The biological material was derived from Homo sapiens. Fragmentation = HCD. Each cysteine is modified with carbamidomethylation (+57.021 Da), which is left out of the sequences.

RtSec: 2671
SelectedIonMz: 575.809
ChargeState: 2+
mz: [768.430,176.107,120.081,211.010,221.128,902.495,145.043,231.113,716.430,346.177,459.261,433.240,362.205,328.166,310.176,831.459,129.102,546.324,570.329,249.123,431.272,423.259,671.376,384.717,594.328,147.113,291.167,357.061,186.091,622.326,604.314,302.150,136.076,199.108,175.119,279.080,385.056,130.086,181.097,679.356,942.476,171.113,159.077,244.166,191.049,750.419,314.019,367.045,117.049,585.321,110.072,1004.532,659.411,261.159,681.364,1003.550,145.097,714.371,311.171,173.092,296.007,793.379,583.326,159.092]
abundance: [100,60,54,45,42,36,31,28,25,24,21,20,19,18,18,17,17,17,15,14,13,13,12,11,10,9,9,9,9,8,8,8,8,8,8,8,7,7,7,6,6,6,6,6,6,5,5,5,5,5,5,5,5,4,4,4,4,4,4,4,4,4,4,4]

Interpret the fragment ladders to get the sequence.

Neutral mass 1149.603 Da (precursor m/z 575.809, 2+).

y series, reading in from the C-terminus, initial value water plus a proton (19.018):
y1 147.113: +128.095 = K
y3 291.167: +144.054 = a gap (could be G + S, in either order)
y4 362.205: +71.038 = A
y5 433.240: +71.035 = A
y6 546.324: +113.084 = L/I
y7 659.411: +113.087 = L/I
y8 716.430: +57.019 = G
y9 831.459: +115.029 = D
y10 902.495: +71.036 = A
y11 1003.550: +101.055 = T
From the final y ion to the whole peptide (MH+): 147.06 = F

The steps fix FTADGLLAA[144.054 Da]K, where a mass stands for residues that they leave open. Leu and Ile weigh the same, so both are written L.

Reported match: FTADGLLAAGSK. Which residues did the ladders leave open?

144.054: GS, 144.053 by calculation
Its calculated mass is 1149.603 Da, and the precursor gives 1149.603.

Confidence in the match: firm, 99%
Annotation:
- imm F, 120.08
- y1-H2O+, 129.10
- y1-NH3+, 130.09
- y1+, 147.11
- a2+, 221.13
- b2-H2O+, 231.11
- b2+, 249.12
- y3+, 291.17
- b3-H2O+, 302.15
- y4+, 362.21
- y5+, 433.24
- y6+, 546.32
- y7+, 659.41
- y8+, 716.43
- y9+, 831.46
- y10+, 902.50
- y11+, 1003.55